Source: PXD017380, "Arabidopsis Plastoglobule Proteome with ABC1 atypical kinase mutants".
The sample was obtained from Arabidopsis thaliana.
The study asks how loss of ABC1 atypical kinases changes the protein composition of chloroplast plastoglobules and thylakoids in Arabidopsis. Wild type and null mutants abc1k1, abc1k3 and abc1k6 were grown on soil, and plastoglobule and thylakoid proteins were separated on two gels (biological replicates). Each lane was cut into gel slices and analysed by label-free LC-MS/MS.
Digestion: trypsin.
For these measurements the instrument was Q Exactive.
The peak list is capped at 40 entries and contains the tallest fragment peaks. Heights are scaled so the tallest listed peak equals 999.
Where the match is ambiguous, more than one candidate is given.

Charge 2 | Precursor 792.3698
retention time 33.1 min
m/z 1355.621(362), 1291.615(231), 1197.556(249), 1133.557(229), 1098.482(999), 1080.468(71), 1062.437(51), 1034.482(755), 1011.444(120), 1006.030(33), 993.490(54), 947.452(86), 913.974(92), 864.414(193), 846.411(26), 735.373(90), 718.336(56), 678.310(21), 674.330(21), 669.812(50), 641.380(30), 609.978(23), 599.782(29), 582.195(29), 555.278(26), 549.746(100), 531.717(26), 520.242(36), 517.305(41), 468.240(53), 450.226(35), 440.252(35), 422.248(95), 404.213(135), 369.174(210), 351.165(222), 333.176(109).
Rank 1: EVGTVSM(+15.99)EW(+31.99)LAGEK (very likely, 90%)
Modified residues: oxidation on M7 and dioxidation on W9; Elemental formula: C67H106N16O26S; Calculated mass: 1582.7185 Da; Mass error: +4.1 ppm; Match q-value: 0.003; Observed mass: 1582.725 Da
Peak identities: {"y3": 333.18, "y4": 404.21, "y5": 517.31, "y6": 735.37, "y7": 864.41, "y8": 1011.44, "y9": 1098.48, "y9^2+": 549.75, "y10": 1197.56, "y12": 1355.62, "y12^2+": 678.31, "y6-NH3": 718.34, "y7-H2O": 846.41, "y8-CH4SO": 947.45, "y9-CH4SO": 1034.48, "y9-H2O": 1080.47, "y10-CH4SO": 1133.56, "y12-CH4SO": 1291.62, "b4-H2O": 369.17, "b5-H2O": 468.24, "b6-H2O": 555.28}